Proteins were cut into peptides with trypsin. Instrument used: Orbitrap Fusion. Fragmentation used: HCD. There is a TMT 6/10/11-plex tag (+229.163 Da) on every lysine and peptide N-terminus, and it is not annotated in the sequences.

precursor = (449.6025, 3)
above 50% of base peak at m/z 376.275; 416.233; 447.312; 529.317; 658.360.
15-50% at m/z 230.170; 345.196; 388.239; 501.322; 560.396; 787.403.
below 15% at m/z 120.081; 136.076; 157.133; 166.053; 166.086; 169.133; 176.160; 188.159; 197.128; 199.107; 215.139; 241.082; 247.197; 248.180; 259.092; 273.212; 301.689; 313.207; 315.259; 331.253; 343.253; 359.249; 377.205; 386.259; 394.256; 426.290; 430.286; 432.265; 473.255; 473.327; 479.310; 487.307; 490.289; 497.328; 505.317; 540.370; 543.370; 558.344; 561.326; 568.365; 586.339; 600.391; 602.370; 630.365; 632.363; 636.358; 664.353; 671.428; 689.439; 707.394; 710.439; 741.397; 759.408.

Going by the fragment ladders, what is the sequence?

For the precursor at m/z 449.6025 in charge state 3+, the neutral mass is 1345.786 Da.

y ladder, read from the C-terminal end, beginning with water plus a proton (19.018):
y1 376.275: +357.257 = K(+229.16)
y2 447.312: +71.037 = A
y3 560.396: +113.084 = L/I
y4 689.439: +129.043 = E
Gap from the last y ion to MH+: 657.35 = residues left unassigned

With a proton (1.007) as the starting point, the b ladder from the N-terminus reads:
b1 345.196: +344.189 = D with the terminal +229.16
b2 416.233: +71.037 = A
b3 529.317: +113.084 = L/I
b4 658.360: +129.043 = E
b5 787.403: +129.043 = E
From: last b ion; to: whole peptide (MH+ - H2O); difference: 541.38 = residues left unassigned

Peptide matched to the spectrum: DALEELAK, computed mass 1345.786 Da. These steps cannot tell L from I.

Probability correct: 0.99
What each peak is: whole tag (230.170); int. EE-18 (241.082); int. EE (259.092); b(1) (345.196); y(1)-17 (359.249); y(1) (376.275); a(2) (388.239); b(2) (416.233); y(2)-17 (430.286); y(2) (447.312); a(3) (501.322); b(3) (529.317); y(3)-17 (543.370); y(3) (560.396); a(4) (630.365); b(4) (658.360); y(4)-18 (671.428); y(4) (689.439); a(5) (759.408); b(5) (787.403)